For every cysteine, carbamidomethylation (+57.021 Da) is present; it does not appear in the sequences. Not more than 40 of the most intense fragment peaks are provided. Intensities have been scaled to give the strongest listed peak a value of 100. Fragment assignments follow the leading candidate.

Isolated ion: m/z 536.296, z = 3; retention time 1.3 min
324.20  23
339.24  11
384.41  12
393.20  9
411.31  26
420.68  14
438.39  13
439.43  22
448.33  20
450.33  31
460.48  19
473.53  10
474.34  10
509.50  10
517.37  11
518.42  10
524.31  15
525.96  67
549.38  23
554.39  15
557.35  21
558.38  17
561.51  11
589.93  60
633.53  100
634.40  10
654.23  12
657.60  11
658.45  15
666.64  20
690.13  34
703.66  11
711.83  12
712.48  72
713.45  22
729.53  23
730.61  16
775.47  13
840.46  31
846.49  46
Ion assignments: 393.20 is y3+, 450.33 is y4+, 549.38 is y5+, 712.48 is y6+, 840.46 is y7+, 420.68 is y7++, 525.96 is y9++, 561.51 is y10++, 589.93 is y11++, 633.53 is y12++, 690.13 is y13++, 557.35 is b6+, 384.41 is b8++, 448.33 is b9++, 657.60 is b13++, 324.20 is b3-H2O+, 411.31 is b4-H2O+, 439.43 is b9-H2O++, 713.45 is y6+ M+1
Candidate peptides: {"EVISGAPLQYVGVFK": "very high"}
PTMs: none; Chemical formula: C76H119N17O21; Calculated monoisotopic mass: 1605.8766 Da; Intensity explained: 66%; Bonds covered: 11 of 14; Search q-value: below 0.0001; Neutral mass: 1605.866 Da; Residues the ladder does not order: E1-V2, P7-L8, F14-K15

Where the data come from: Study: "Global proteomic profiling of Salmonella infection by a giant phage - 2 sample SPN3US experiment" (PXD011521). The protease here was trypsin. What were the spectra measured on? LTQ Orbitrap Velos. Fragments were measured at unit resolution, so match them within 0.5 m/z.